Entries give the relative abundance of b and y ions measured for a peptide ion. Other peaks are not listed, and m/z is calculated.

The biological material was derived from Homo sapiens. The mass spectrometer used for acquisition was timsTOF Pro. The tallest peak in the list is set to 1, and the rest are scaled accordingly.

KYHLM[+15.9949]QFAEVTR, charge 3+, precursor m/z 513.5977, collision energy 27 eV
271.658|0.55 b4++
276.167|0.57 y2+
292.166|0.35 b2+
345.176|0.23 b5++
375.235|1.00 y3+
409.205|0.76 b6++
429.224|0.23 b3+
482.739|0.41 b7++
499.242|0.29 y8++
504.278|0.95 y4+
518.258|0.37 b8++
542.309|0.36 b4+
575.315|0.70 y5+
632.313|0.06 b10++
682.837|0.88 b11++
689.344|0.23 b5+
705.845|0.26 y11++
722.383|0.56 y6+
817.403|0.19 b6+
850.442|0.23 y7+
1110.561|0.30 y9+

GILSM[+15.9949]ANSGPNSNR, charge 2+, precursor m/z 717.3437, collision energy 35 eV
284.197|0.23 b3+
289.162|0.49 y2+
371.229|0.10 b4+
376.194|0.21 y3+
518.264|0.36 b5+
587.290|0.39 y5+
589.301|0.11 b6+
644.311|0.78 y6+
731.343|0.38 y7+
790.376|0.68 b8+
845.386|0.48 y8+
847.398|0.61 b9+
916.423|1.00 y9+
1058.494|0.48 b11+
1063.458|0.22 y10+
1150.491|0.08 y11+
1263.575|0.17 y12+

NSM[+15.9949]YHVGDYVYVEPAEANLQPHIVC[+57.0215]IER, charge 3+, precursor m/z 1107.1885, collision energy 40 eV
463.747|0.70 y7++
512.274|1.00 y8++
576.303|0.57 y9++
577.276|0.39 y4+
632.845|0.52 y10++
649.240|0.79 b5+
676.345|0.11 y5+
748.308|0.72 b6+
988.007|0.77 y17++
1023.540|0.52 y8+
1083.420|0.52 b9+
1084.983|0.60 b19++
1151.599|0.10 y9+
1286.629|0.57 y22++
1336.163|0.53 y23++
1378.726|0.32 y11+
1508.702|0.82 b26++

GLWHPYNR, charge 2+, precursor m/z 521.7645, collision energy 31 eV
289.162|0.12 y2+
452.225|0.09 y3+
494.251|0.09 b4+
549.278|1.00 y4+
686.337|0.16 y5+
872.416|0.12 y6+